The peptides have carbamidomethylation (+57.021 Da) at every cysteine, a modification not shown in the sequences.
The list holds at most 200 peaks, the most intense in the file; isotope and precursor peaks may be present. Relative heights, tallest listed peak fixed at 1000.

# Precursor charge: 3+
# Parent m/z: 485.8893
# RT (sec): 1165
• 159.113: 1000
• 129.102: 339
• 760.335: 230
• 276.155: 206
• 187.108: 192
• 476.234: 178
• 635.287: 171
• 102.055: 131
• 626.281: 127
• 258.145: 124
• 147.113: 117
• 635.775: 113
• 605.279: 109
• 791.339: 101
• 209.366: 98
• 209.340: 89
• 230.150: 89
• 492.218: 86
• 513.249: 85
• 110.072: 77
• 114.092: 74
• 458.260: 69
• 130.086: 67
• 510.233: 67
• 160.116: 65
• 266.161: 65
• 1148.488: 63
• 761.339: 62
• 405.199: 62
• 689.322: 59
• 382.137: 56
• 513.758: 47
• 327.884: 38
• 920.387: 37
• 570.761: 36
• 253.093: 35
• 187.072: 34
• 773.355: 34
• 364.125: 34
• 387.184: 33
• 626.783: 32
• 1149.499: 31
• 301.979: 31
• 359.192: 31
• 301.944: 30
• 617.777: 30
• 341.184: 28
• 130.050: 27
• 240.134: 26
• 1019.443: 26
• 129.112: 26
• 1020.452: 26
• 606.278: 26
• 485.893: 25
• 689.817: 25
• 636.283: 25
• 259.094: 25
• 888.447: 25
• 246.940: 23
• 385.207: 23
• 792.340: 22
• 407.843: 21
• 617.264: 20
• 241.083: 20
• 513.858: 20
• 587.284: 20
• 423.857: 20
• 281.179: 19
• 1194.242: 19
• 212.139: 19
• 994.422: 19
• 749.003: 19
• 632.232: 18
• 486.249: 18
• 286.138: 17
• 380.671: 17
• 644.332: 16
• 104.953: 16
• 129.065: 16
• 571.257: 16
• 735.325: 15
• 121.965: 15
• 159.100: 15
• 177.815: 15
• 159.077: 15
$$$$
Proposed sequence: SVEDHKPEEEEK - 0.99
Intensity explained: 62% | Bonds covered: 7 of 11 | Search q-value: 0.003 | Precursor neutral mass: 1454.646 Da
Peak labels:
m/z 159.113: a2
m/z 129.102: y1-H2O
m/z 760.335: y6
m/z 276.155: y2
m/z 187.108: b2
m/z 635.287: y10++
m/z 102.055: imm. E
m/z 626.281: y10-H2O++
m/z 258.145: y2-H2O
m/z 147.113: y1
m/z 513.249: y8++
m/z 110.072: imm. H
m/z 130.086: y1-NH3
m/z 510.233: internal EDHK
m/z 160.116: a2 M+1
m/z 266.161: internal HK
m/z 761.339: y6 M+1
m/z 405.199: y3
m/z 382.137: internal EDH
m/z 570.761: y9++
m/z 253.093: internal DH
m/z 364.125: internal EDH-H2O
m/z 387.184: y3-H2O
m/z 626.783: y10-H2O++ M+1
m/z 485.893: parent+++
m/z 259.094: internal EE
m/z 241.083: internal EE-H2O
m/z 423.857: y10+++
m/z 380.671: y6++

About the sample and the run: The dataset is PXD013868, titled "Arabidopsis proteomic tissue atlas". Biological source: Arabidopsis thaliana. Sample details: strain: Columbia-0; genotype: wild type. Digestion: trypsin. For these measurements the instrument was Q Exactive HF and fragmentation was done by HCD.